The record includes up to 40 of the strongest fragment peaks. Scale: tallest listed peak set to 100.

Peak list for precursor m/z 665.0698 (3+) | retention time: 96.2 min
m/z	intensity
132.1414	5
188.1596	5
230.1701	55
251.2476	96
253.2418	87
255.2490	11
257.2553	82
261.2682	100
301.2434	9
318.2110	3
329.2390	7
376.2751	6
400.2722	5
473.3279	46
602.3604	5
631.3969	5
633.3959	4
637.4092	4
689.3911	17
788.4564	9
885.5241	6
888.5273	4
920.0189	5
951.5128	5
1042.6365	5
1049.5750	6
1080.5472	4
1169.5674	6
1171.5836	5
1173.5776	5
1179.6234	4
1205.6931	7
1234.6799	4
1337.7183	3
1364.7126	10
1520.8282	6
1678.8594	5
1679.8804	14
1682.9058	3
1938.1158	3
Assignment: [TMT6plex]-VAGK[TMT6plex]VEYVSEPK[TMT6plex]
Est. probability: 0.99
Not ruled out: nothing close
Theoretical neutral mass: 1992.1864 Da
Share of listed intensity explained: 20%
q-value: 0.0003
Organism: Mytilus galloprovincialis
Order not shown by the fragments: G3-K4
Annotated peaks:
132.1414	5	n/a
188.1596	5	n/a
230.1701	55	n/a
251.2476	96	n/a
253.2418	87	n/a
255.2490	11	n/a
257.2553	82	n/a
261.2682	100	n/a
301.2434	9	a1
318.2110	3	n/a
329.2390	7	b1
376.2751	6	y1
400.2722	5	b2
473.3279	46	y2
602.3604	5	y3
631.3969	5	n/a
633.3959	4	n/a
637.4092	4	n/a
689.3911	17	y4
788.4564	9	y5
885.5241	6	n/a
888.5273	4	n/a
920.0189	5	n/a
951.5128	5	y6
1042.6365	5	b6
1049.5750	6	n/a
1080.5472	4	y7
1169.5674	6	n/a
1171.5836	5	n/a
1173.5776	5	n/a
1179.6234	4	y8
1205.6931	7	b7
1234.6799	4	n/a
1337.7183	3	n/a
1364.7126	10	n/a
1520.8282	6	b10
1678.8594	5	n/a
1679.8804	14	n/a
1682.9058	3	n/a
1938.1158	3	n/a

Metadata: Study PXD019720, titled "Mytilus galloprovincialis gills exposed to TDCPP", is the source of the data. Sample origin: Mytilus galloprovincialis. Sample conditions: run type: fraction series; material: gills; mixed conditions: control, solvent control (acetone) and TDCPP 10 µg/L at 7 and 28 days; extract: high pH reversed-phase peptide fraction; fraction: fraction 5. The proteins were cleaved with trypsin. MS instrument: LTQ Orbitrap Elite.